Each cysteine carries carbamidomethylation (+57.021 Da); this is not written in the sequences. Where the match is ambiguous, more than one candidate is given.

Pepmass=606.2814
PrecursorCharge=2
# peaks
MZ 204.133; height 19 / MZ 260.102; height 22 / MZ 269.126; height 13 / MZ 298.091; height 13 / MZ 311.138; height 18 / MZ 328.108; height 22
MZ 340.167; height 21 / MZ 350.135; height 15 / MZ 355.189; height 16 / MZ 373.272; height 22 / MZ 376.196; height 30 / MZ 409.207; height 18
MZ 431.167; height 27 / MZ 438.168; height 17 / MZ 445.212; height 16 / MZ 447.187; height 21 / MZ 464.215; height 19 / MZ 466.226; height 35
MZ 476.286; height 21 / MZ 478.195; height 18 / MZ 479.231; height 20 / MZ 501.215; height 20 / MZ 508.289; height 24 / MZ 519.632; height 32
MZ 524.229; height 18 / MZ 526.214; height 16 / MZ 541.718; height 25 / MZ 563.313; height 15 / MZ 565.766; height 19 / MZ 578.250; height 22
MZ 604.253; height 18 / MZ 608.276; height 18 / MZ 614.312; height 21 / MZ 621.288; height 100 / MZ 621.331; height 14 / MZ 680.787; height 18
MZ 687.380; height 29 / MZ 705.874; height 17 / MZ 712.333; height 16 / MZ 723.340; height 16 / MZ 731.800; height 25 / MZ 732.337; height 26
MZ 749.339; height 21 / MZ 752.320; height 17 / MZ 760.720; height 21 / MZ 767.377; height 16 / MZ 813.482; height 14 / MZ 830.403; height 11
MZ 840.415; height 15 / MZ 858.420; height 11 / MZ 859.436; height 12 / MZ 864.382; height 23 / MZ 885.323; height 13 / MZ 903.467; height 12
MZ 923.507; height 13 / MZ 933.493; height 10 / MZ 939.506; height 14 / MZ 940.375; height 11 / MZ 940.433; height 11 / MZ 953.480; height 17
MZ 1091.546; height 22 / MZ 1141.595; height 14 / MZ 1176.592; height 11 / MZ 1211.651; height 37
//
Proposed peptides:
* LSFDQPN[Deamidated]DFK, strong
PTMs: deamidation on N7; Elemental formula: C55H78N12O19; Monoisotopic mass: 1210.5506 Da; Cleavages seen: 5 of 9; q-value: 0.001; From protein: Basement membrane-specific heparan sulfate proteoglycan core protein (Hspg2, Q05793); Protein positions: 542-551; Protein's organism: Mus musculus; Observed mass: 1210.548 Da; Order taken from the database: L1-F3, D8-K10
Assigned peaks: 621.288: y5, 864.382: y7, 749.339: y6, 409.207: y3, 524.229: y4, 604.253: y5-NH3, 445.212: b4-H2O

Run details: The sample material stems from Mus musculus. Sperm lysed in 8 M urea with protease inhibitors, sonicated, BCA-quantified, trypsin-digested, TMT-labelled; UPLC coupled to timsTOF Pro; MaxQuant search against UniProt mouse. Conditions of this sample: material: sperm from caudal epididymis; time: 8 weeks old; multiplexed genotypes: Tmem232 knockout and wild type. Enzymatic digestion was performed using trypsin. MS used: timsTOF Pro. Note that fragments of known charge are reported as if singly charged.